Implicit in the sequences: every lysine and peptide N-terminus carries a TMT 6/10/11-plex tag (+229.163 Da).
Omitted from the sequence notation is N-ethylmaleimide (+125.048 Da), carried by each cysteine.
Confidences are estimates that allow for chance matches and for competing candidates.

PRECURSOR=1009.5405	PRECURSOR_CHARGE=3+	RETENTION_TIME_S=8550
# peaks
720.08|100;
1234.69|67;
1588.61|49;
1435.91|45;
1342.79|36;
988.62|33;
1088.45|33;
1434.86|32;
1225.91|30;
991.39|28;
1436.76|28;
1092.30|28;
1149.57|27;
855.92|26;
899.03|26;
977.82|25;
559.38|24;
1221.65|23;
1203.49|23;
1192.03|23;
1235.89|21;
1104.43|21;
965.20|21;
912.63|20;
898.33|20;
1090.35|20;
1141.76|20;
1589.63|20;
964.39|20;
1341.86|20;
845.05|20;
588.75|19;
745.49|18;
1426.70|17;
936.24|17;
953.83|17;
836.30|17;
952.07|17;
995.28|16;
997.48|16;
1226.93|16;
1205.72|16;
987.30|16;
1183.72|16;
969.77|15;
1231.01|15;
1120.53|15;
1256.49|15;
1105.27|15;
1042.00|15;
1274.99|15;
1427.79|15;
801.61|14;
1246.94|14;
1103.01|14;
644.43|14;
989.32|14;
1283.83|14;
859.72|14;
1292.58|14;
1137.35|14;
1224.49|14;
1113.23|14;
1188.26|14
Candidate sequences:
- ITDFIKFDTGNLCMVTGGANLGR (almost certain)
PTMs: only the fixed ones | Chemical formula: C128[13C]8H218N32[15N]2O39S2 | Explained intensity: 37% | Cleavages seen: 12 of 22 | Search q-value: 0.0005 | Source protein: Small ribosomal subunit protein eS4 (Rps4x, P62702) | Location: 169-191 | Organism: Mus musculus | Precursor neutral mass: 3025.600 Da
Peak identities: b3 559.38, b6++ 588.75, y7 644.43, b8++ 720.08, y8 745.49, b12++ 912.63, b14++ 1092.30, y18++ 1104.43, b15++ 1141.76, b16++ 1192.03, y11 1203.49, y20++ 1234.69, y21++ 1292.58, b20++ 1341.86, y22++ 1342.79, b22++ 1426.70, y15 1588.61, y15 13C 1589.63

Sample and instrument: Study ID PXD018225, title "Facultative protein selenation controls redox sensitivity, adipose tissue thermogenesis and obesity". Organism(s): Mus musculus. Proteolytic enzyme: trypsin. Instrument = LTQ Orbitrap Velos; fragmentation = CID. The fragment scans are low resolution (about ±0.5 m/z).